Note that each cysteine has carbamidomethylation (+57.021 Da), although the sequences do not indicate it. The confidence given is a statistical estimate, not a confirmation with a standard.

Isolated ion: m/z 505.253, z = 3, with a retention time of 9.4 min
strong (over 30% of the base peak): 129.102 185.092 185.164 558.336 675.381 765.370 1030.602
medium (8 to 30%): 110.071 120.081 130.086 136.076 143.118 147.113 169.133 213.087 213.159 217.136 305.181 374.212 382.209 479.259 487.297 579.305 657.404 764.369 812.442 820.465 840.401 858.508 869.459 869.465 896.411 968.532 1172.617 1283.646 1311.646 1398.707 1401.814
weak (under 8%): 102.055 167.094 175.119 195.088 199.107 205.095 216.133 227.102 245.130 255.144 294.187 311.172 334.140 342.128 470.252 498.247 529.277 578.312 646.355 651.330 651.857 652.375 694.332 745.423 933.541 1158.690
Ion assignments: 147.113 = y(1) | 479.259 = y(4) | 675.381 = y(6) | 812.442 = y(7) | 869.465 = y(8) | 968.532 = y(9) | 1172.617 = y(11) | 651.330 = y(12)++ | 1398.707 = y(13) | 213.087 = b(2) | 342.128 = b(3) | 129.102 = y(1)-H2O | 130.086 = y(1)-NH3 | 1283.646 = y(12)-H2O | 185.092 = a(2) | 311.172 = int(PVN) | 334.140 = int(EGF) | 382.209 = int(PVNA) | 529.277 = int(PVNAF) | 102.055 = immonium E | 110.071 = immonium H | 120.081 = immonium F
Plausible peptides:
  DPEGFVGHPVNAFK - confident
Modifications: none | Calculated monoisotopic mass: 1512.7361 Da | Share of listed intensity explained: 41% | Cleavages seen: 9 of 13 | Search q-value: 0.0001 | Neutral mass: 1512.737 Da | Order not fixed by the main ion series: G4-F5, P9-V10, N11-F13

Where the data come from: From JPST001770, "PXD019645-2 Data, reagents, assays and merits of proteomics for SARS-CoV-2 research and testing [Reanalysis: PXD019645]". The enzyme used for digestion was trypsin. Measurements were performed with Orbitrap Fusion Lumos as the instrument.